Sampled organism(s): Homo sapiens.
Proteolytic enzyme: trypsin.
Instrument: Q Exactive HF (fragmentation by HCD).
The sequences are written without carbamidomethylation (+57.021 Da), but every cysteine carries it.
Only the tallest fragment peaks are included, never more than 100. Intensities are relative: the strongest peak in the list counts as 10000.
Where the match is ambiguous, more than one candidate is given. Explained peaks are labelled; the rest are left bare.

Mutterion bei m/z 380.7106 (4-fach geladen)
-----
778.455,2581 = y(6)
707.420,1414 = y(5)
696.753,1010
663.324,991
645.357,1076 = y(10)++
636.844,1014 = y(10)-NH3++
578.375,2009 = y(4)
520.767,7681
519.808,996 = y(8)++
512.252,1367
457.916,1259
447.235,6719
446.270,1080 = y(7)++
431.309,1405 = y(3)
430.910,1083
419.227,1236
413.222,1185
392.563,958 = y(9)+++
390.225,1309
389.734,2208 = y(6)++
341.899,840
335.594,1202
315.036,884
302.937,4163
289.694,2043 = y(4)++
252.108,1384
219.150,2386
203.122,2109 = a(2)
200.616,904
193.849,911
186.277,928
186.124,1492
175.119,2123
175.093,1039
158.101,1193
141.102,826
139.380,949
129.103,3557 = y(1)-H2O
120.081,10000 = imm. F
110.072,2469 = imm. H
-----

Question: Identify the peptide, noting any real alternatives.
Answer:
1. MVNHFIAEFKRK, very high, 99%